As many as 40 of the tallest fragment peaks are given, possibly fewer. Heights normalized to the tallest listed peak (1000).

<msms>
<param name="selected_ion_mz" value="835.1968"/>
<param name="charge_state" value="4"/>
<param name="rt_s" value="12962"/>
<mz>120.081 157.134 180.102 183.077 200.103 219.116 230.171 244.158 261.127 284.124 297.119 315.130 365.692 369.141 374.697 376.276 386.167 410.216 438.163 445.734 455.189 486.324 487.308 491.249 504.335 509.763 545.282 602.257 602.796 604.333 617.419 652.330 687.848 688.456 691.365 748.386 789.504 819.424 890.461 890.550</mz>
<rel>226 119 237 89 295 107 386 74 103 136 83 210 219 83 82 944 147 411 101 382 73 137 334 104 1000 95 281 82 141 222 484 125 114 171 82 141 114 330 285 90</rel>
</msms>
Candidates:
1. [+229.1629]-NM[+15.9949]ISGAAQADVALLM[+15.9949]VPADGNFTTAIQK[+229.1629] - 90%
Modified residues: a TMT 6/10/11-plex tag on the N-terminus, oxidation on M2, oxidation on M15 and a TMT 6/10/11-plex tag on K28
Formula: C139[13C]8H243N35[15N]2O46S2
Precursor error: +3.5 ppm
Matched intensity: 70%
Residues whose order the peaks leave open: N1-M2, Q8-F22
Peak labels: 120.081 imm(F), 200.103 AQ internal, 230.171 intact tag, 244.158 y2-17^2, 261.127 M[+15.9949]I internal, 284.124 PAD internal, 315.130 QAD internal, 376.276 y1, 386.167 AQAD internal, 455.189 PADGN internal, 486.324 y2-18, 487.308 y2-17, 491.249 b2, 504.335 y2, 602.257 PADGNF internal, 604.333 b3, 617.419 y3, 688.456 y4, 691.365 b4, 748.386 b5, 789.504 y5, 819.424 b6, 890.461 b7, 890.550 y6

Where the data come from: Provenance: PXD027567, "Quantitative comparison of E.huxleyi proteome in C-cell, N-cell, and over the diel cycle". The analysed material came from Emiliania huxleyi. The peptides result from digestion with trypsin. The instrument was Q Exactive HF, and the fragmentation method was HCD.